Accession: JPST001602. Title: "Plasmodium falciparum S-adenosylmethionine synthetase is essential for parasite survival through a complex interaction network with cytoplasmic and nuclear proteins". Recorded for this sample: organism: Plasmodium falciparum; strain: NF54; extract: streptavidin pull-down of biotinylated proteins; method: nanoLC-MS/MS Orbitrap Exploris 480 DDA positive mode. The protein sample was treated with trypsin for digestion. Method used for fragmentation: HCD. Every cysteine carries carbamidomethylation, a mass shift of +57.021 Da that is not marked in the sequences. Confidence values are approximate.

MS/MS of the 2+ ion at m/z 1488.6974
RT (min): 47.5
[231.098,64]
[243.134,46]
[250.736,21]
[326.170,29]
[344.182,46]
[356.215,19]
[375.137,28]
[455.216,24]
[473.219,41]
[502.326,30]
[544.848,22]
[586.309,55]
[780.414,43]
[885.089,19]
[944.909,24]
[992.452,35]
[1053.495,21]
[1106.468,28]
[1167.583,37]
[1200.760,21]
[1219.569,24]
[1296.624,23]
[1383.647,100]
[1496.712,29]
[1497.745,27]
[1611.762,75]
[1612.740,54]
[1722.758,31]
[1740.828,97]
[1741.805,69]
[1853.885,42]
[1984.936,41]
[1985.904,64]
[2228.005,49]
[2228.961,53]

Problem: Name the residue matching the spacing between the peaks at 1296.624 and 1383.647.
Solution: The residue mass of serine (S) is 87.032, which matches the gap of 87.023.

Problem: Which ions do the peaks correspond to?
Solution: [(231.098, "b2"), (243.134, "internal-EL"), (326.170, "b3-H2O"), (344.182, "b3"), (455.216, "b4-H2O"), (473.219, "b4"), (502.326, "y4"), (586.309, "b5"), (780.414, "y6"), (992.452, "b8"), (1106.468, "b9-NH3"), (1167.583, "y9"), (1219.569, "b10-NH3"), (1296.624, "y10"), (1383.647, "y11"), (1496.712, "y12"), (1611.762, "y13"), (1722.758, "y14-H2O"), (1740.828, "y14"), (1853.885, "y15"), (1984.936, "y16"), (2228.005, "y18")]

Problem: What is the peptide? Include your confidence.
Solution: TELELYNEMIEDISENCIYDELIK
Confidence: 99%
Competing matches: none in contention